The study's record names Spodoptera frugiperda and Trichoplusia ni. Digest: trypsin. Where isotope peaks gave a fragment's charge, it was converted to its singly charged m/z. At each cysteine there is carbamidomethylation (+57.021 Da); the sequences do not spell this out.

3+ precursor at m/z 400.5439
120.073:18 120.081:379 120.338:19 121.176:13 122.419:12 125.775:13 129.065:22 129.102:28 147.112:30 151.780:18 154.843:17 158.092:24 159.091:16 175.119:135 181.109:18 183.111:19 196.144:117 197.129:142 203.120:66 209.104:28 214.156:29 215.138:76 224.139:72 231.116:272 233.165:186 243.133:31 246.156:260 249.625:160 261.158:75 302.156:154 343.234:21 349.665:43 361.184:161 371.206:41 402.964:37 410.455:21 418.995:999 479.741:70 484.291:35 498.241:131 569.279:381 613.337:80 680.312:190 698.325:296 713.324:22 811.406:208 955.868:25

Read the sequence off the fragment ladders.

Precursor neutral mass is 1198.610 Da (m/z 400.5439, charge state 3+).

y ladder from the C-terminus, baseline water + proton = 19.018:
y1 175.119: +156.101 = R
y2 246.156: +71.037 = A
y3 361.184: +115.028 = D
y4 498.241: +137.057 = H
y5 569.279: +71.038 = A
y6 698.325: +129.046 = E
y7 811.406: +113.081 = L/I
Beyond the last y ion, up to the whole peptide (MH+): 388.21 = a stretch of undetermined residues

Putting the steps together: [388.21]LEAHDAR. This is not a full sequence. L = Leu or Ile.

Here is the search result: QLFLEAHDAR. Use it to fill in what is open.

388.21 Da is QLF, whose residues add up to 388.211.
Its calculated mass is 1198.609 Da, and the precursor gives 1198.610.

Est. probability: 99%
Ion assignments:
  175.119 y1
  246.156 y2
  361.184 y3
  498.241 y4
  249.625 y4++
  569.279 y5
  698.325 y6
  349.665 y6++
  811.406 y7
  479.741 y8++
  158.092 y1-NH3
  680.312 y6-H2O
  224.139 b2-H2O
  371.206 b3-H2O
  484.291 b4-H2O
  613.337 b5-H2O
  214.156 a2
  181.109 int AH-CO
  209.104 int AH
  215.138 int LE-CO
  233.165 int LF-CO
  243.133 int LE
  261.158 int LF
  120.081 imm F